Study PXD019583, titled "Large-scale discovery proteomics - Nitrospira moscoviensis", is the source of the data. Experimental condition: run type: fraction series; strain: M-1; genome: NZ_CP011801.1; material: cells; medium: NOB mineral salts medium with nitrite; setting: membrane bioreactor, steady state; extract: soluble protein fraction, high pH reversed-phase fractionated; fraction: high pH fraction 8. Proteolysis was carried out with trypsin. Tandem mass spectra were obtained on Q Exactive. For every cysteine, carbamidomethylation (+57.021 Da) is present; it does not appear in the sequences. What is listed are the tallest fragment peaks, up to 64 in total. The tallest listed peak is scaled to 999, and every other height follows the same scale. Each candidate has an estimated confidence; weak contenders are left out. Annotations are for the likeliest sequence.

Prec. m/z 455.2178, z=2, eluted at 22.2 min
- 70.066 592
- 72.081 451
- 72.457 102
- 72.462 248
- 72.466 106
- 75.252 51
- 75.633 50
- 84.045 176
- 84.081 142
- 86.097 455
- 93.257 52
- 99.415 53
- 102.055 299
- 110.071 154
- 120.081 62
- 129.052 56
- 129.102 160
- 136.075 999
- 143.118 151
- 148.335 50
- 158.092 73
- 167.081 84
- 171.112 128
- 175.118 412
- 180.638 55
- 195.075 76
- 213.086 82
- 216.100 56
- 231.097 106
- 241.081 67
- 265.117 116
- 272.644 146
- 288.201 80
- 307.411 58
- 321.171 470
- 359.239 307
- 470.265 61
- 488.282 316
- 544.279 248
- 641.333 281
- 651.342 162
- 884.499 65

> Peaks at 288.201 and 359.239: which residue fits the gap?
The two peaks differ by 71.038; this matches alanine (A), residue mass 71.037.

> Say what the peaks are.
136.075: imm(Y)
86.097: imm(L/I)
175.118: y1+
488.282: y4+
359.239: y3+
102.055: a1+
84.045: imm(E-H2O)
651.342: y5+
231.097: a2+
288.201: y2+
158.092: y1-NH3+
241.081: b2-H2O+
470.265: y4-H2O+

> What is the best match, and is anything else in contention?
EEYEAIR (prob. 99%)

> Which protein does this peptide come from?
Ribonuclease G (rng, A0A0K2G8M1), residues 250 to 256.

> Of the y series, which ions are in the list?
y1, y2, y3, y4 and y5.

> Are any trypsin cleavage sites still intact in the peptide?
Missed cleavages: none.

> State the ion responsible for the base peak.
m/z 136.075 is labelled imm(Y), which refers to the immonium ion of tyrosine.